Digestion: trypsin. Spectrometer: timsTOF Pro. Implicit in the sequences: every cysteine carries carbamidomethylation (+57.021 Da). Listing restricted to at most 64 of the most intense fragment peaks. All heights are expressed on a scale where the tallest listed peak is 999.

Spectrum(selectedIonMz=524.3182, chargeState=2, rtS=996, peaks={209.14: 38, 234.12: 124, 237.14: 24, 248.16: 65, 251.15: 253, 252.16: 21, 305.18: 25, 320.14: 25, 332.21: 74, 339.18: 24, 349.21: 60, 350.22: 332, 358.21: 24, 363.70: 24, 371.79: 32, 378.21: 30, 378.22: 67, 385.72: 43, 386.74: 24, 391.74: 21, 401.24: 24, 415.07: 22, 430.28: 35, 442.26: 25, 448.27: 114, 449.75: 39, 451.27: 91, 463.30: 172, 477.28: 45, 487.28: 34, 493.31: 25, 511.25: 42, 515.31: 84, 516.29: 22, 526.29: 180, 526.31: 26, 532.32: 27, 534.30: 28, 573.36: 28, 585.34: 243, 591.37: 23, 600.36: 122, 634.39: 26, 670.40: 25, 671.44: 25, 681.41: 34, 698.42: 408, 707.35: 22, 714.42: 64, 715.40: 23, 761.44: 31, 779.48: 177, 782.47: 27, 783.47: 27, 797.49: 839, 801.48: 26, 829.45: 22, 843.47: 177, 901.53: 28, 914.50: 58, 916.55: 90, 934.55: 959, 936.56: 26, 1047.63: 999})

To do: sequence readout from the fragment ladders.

For the precursor at m/z 524.3182 in charge state 2+, the neutral mass is 1046.622 Da.

With water plus a proton (19.018) as the starting point, the y ladder from the C-terminus reads:
y2 248.16: +229.14 = a gap that could be K + T
y3 349.21: +101.05 = T
y4 448.27: +99.06 = V
y5 585.34: +137.07 = H
y6 698.42: +113.08 = L/I
y7 797.49: +99.07 = V
y8 934.55: +137.06 = H
Difference between MH+ and the last y ion: 113.08 = L/I

We read the b series from the N-terminus, starting from a proton (1.007):
b2 251.15: +250.14 = a gap that could be H + L/I
b3 350.22: +99.07 = V
b4 463.30: +113.08 = L/I
b5 600.36: +137.06 = H
b? 901.53: +301.17 = residues left unassigned
Whole peptide (MH+, less water) minus the last b ion: 128.09 = K

Between the cleavages of b 901.53 and y 248.16, by the precursor mass: 101.05 = T

IHVLHVTTK matches; calculated mass 1046.624 Da. The masses do not tell L from I, so that choice is not read from the ladders.

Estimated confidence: very strong, 99%
Interpreted peaks: 1047.63 (precursor), 934.55 (y8), 797.49 (y7), 698.42 (y6), 350.22 (b3), 251.15 (b2), 585.34 (y5), 779.48 (y7-H2O), 463.30 (b4), 600.36 (b5), 448.27 (y4), 451.27 (b8++), 916.55 (y8-H2O), 515.31 (precursor-H2O++), 332.21 (b3-H2O), 248.16 (y2), 349.21 (y3), 901.53 (b8), 782.47 (b7-H2O), 442.26 (b8-H2O++), 237.14 (int HV), 391.74 (b7-H2O++)